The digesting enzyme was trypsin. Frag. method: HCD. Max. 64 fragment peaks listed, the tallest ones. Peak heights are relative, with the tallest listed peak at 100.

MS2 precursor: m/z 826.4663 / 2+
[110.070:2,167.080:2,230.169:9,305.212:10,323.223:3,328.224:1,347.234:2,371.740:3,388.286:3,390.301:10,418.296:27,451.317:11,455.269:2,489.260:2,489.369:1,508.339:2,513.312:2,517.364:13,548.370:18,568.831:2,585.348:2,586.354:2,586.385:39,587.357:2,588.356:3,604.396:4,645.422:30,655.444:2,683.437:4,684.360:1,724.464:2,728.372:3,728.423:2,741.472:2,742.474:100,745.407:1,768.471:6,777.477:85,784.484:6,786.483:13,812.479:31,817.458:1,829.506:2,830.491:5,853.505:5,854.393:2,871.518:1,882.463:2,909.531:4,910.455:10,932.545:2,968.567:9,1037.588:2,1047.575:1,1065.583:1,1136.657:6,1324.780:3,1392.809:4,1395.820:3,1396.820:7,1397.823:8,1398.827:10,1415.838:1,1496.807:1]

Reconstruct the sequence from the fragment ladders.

The precursor has m/z 826.4663 and charge 2+, which gives a neutral mass of 1650.918 Da.

From a start of water plus a proton (19.018), the y ions read from the C-terminal end:
y1 451.317: +432.299 = K(+304.21)
y2 548.370: +97.053 = P
y3 645.422: +97.052 = P
y4 742.474: +97.052 = P
y5 871.518: +129.044 = E
y6 968.567: +97.049 = P
From the final y ion to the full peptide (MH+): 683.36 = an unassigned stretch

b ladder, starting at 1.007 for a proton, read from the N-terminus:
b1 418.296: +417.289 = L/I with the terminal +304.21
b2 517.364: +99.068 = V
b3 684.360: +166.996 = S(+79.97)
b5 910.455: +226.095 = tentatively E + P, order unknown

So the match is (tmtpro)-LVS(ph)PEPPPK(tmtpro), and its mass works out to 1650.924 Da. Note that the steps do not separate L from I.

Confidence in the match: very high, 99%
Fragment assignments: y4 742.474, prec-H3PO4++ 777.477, b3-H3PO4 586.385, b5-H3PO4 812.479, y3 645.422, b1 418.296, y2 548.370, b2 517.364, y1 451.317, cleaved tag 305.212, a1 390.301, b5 910.455, y6 968.567, y8-H3PO4 1136.657, y5-H2O 853.505, b4-H3PO4 683.437, b6-H3PO4 909.531, y4++ 371.740, y4-H2O 724.464, y7-H3PO4 1037.588, y8-H3PO4++ 568.831, a5 882.463, y5 871.518, a2 489.369, prec-H2O++ 817.458, b3 684.360